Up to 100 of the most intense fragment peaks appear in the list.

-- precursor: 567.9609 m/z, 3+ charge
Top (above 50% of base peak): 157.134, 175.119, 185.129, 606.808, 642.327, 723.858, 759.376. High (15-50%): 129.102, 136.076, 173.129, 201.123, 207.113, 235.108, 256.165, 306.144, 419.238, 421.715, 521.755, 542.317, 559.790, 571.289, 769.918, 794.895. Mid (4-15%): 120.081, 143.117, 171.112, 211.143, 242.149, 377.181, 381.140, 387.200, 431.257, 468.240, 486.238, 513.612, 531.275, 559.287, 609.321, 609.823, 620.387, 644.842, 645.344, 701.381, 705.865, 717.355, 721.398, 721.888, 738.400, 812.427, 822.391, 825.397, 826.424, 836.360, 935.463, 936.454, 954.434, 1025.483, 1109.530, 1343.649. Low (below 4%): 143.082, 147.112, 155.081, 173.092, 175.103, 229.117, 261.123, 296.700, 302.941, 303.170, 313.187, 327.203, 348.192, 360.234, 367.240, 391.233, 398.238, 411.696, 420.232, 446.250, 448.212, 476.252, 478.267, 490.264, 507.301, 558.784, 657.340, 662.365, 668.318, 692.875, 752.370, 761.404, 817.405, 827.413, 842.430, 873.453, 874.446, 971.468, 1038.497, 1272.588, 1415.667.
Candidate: LAAYAAVAEGAGNRPDR
Confidence in the match: 99%
Mods: none
Molecular formula: C72H116N24O24
Mass error: +0.8 ppm
Intensity explained: 69%
Taxon: Frankia alni
Order not fixed by the main ion series: G10-G12, N13-R14, P15-D16
Identified fragments:
y1+ 175.119
y3+ 387.200
y5+ 657.340
y8+ 842.430
y8++ 421.715
y9+ 971.468
y9++ 486.238
y10++ 521.755
y11++ 571.289
y12++ 606.808
y13++ 642.327
y14++ 723.858
y15++ 759.376
y16++ 794.895
b2+ 185.129
b3+ 256.165
b5+ 490.264
y8-NH3+ 825.397
y9-NH3+ 954.434
y10-NH3+ 1025.483
a2+ 157.134
int. AA 143.082
int. AV-CO 143.117
int. AV 171.112
int. AY-CO 207.113
int. AY 235.108
int. AAV 242.149
int. AAY 306.144
int. AAVA 313.187
int. AAYA 377.181
immonium Y 136.076

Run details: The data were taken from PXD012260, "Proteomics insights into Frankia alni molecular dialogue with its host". Sample species: Frankia alni ACN14a. Sample details: strain: ACN14a. Digestion of the proteins employed trypsin. The peptides were measured on Q Exactive.